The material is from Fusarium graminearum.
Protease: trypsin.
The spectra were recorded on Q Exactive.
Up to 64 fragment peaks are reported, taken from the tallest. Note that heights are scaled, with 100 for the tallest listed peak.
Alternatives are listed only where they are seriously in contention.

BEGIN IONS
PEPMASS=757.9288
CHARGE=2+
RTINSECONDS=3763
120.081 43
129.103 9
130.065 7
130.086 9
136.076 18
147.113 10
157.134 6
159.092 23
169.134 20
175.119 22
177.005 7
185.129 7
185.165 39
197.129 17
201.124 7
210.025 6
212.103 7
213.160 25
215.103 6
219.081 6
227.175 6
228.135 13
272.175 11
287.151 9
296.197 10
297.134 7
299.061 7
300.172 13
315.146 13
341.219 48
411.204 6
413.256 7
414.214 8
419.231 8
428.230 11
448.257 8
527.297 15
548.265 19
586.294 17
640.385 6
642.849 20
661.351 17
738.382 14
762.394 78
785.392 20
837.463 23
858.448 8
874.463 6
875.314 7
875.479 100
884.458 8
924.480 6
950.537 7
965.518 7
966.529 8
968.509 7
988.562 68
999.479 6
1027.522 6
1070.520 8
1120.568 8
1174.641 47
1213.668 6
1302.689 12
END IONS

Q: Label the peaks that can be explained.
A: 175.119 y1; 548.265 y4; 661.351 y5; 762.394 y6; 875.479 y7; 988.562 y8; 1174.641 y9; 1302.689 y10; 213.160 b2; 341.219 b3; 527.297 b4; 640.385 b5; 858.448 y7-17; 642.849 y10-18^2; 185.165 a2; 227.175 int LI; 228.135 int VQ; 272.175 int WL-28; 287.151 int QW-28; 300.172 int WL; 315.146 int QW; 413.256 int WLI; 414.214 int VQW; 428.230 int QWL; 159.092 immonium W

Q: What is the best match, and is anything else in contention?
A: IVQWLITLNQMR
Reliability: 99%

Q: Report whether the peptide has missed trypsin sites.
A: No site was missed.

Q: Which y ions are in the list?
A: y1, y4, y5, y6, y7, y8, y9 and y10.

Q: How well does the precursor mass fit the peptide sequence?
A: The m/z calculates to 757.9292, so the error is -0.6 ppm.